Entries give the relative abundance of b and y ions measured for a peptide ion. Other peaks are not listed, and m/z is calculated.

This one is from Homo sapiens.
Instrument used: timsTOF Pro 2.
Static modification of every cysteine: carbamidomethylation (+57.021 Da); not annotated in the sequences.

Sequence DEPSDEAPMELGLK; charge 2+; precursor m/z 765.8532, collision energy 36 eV
245.077	39	b2
317.218	25	y3
342.130	14	b3
429.162	39	b4
430.302	47	y4
544.189	22	b5
559.345	17	y5
673.231	26	b6
690.385	15	y6
744.268	28	b7
787.438	100	y7
858.475	43	y8
972.362	8	b9
987.518	6	y9
1102.545	13	y10
1189.577	31	y11
1286.630	13	y12

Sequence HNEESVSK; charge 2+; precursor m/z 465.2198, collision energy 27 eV
234.145	100	y2
252.109	10	b2
333.213	39	y3
381.152	22	b3
420.245	21	y4
510.194	53	b4
549.288	49	y5
597.226	67	b5
678.330	10	y6
696.295	55	b6
783.327	11	b7
792.373	37	y7

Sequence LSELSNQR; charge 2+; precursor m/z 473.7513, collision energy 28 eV
201.123	39	b2
303.178	23	y2
330.166	14	b3
417.220	27	y3
504.252	77	y4
617.337	81	y5
746.379	52	y6
772.384	12	b7
833.411	100	y7

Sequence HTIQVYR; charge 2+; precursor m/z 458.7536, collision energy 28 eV
239.114	47	b2
338.182	15	y2
437.251	37	y3
480.257	26	b4
565.309	44	y4
579.325	26	b5
678.393	64	y5
779.441	100	y6

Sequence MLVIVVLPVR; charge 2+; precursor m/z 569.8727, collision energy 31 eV
245.132	33	b2
344.200	59	b3
371.240	25	y3
457.284	9	b4
484.324	38	y4
556.353	88	b5
583.393	64	y5
655.421	37	b6
682.461	100	y6
795.545	41	y7
894.614	97	y8
1007.698	9	y9

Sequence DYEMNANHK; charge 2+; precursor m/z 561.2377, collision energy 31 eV
279.098	57	b2
284.172	74	y2
398.215	35	y3
408.140	18	b3
469.252	50	y4
539.181	35	b4
583.295	91	y5
653.224	18	b5
714.335	100	y6
724.261	16	b6
843.378	74	y7
1006.441	39	y8

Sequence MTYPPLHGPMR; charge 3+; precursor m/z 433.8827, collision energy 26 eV
299.150	27	y5 2+
403.212	22	y3
404.218	26	y7 2+
452.745	100	y8 2+
460.234	35	y4
493.212	5	b4
534.276	15	y9 2+
597.293	40	y5
710.377	11	y6
807.429	37	y7
904.482	11	y8

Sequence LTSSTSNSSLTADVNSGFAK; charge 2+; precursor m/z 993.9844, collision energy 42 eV
365.218	64	y3
490.251	24	b5
509.272	84	y5
577.283	96	b6
623.315	66	y6
691.326	100	b7
722.383	46	y7
778.358	20	b8
837.410	48	y8
865.390	98	b9
908.447	70	y9
978.474	100	b10
1009.495	46	y10
1122.579	46	y11

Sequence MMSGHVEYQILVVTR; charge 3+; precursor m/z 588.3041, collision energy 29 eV
276.167	21	y2
375.235	49	y3
468.191	50	b8 2+
474.303	100	y4
532.220	31	b9 2+
544.201	19	b5
587.388	75	y5
588.762	21	b10 2+
643.269	32	b6
645.305	47	b11 2+
700.472	54	y6
750.912	52	y13 2+
772.312	41	b7
816.432	50	y14 2+
828.530	20	y7
935.375	50	b8
1063.434	19	b9